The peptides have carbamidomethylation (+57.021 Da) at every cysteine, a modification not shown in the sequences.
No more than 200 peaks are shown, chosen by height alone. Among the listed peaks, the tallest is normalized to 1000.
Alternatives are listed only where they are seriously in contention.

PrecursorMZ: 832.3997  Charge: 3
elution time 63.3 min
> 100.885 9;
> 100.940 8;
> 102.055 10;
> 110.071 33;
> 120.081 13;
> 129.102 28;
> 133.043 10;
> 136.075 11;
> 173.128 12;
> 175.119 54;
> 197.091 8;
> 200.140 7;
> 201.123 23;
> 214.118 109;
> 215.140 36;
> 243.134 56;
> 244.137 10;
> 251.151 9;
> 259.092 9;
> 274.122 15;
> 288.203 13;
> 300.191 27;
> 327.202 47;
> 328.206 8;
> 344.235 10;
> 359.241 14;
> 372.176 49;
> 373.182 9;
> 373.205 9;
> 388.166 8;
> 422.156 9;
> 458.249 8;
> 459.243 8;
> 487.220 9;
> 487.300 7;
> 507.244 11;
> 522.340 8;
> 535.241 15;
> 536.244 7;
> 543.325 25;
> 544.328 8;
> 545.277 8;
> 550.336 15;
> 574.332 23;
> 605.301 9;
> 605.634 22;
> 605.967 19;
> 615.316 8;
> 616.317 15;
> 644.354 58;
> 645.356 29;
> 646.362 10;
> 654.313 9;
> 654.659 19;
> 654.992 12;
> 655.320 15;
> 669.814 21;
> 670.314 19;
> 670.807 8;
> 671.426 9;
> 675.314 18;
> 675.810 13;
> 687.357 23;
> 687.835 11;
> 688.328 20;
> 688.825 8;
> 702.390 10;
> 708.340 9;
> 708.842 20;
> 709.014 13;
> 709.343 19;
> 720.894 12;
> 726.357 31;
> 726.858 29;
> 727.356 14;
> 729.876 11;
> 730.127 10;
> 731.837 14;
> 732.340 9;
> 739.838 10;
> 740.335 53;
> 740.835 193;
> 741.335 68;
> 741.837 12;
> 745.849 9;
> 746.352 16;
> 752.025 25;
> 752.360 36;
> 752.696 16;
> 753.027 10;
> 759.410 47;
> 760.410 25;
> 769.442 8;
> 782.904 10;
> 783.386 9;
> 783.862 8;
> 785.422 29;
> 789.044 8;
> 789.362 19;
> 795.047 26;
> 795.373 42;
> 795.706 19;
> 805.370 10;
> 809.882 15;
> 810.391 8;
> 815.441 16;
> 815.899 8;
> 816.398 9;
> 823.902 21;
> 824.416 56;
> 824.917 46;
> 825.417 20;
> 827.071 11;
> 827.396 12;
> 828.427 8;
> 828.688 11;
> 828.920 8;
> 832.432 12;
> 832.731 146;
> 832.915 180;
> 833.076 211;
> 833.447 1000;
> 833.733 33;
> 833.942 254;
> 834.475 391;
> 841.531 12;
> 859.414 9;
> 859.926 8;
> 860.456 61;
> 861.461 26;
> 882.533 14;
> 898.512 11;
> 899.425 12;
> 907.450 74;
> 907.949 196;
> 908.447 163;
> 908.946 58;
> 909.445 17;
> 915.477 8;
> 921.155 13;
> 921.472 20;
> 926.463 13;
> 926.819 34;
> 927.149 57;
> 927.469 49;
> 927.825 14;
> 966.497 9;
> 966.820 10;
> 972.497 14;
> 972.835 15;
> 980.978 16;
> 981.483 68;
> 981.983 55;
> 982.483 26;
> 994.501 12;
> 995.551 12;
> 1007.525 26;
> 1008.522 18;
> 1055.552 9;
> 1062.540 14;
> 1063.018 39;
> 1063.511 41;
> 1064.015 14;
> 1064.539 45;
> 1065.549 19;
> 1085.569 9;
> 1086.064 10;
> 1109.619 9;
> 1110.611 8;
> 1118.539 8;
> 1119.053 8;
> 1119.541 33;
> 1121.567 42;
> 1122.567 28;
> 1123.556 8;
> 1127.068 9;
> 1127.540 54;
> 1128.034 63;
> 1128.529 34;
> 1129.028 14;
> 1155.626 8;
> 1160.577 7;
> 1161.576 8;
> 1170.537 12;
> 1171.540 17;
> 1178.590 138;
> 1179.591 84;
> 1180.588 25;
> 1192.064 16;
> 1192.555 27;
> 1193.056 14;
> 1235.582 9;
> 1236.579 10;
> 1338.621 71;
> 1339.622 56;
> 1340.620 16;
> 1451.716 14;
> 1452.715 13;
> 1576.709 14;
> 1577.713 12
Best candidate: IEEYFPVKDENTDRDPMLQR [probable, 90%]
Molecular formula: C108H167N29O37S
Calculated mass: 2494.1798 Da
Precursor mass error: -1.0 ppm
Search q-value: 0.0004
Measured neutral mass: 2494.177 Da
Order taken from the database: I1-E2, P6-D13, R14-D15, P16-Q19
Peak labels: 175.119: y1 | 644.354: y5 | 915.477: y7 | 458.249: y7++ | 907.450: y15++ | 980.978: y16++ | 243.134: b2 | 372.176: b3 | 535.241: b4 | 507.244: y8-NH3++ | 215.140: a2 | 102.055: immonium E | 120.081: immonium F | 136.075: immonium Y | 244.137: b2 isotope | 373.182: b3 isotope | 536.244: b4 isotope | 645.356: y5 isotope | 646.362: y5 2nd isotope
Probably mixed in: SLVIHPATTTHSQLNEQELEEQGIKPGTIR, 4+, precursor 832.44. Ions: 201.123: b2 | 288.203: y2 | 300.191: b3 | 543.325: y5 | 550.336: b5 | 841.531: y8

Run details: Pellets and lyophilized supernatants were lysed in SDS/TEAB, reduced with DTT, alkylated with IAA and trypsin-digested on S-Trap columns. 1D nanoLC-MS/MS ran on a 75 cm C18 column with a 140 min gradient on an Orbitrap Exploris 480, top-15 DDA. Digestion protease: trypsin. The mass spectrometer used was Orbitrap Exploris 480, with HCD as the fragmentation method.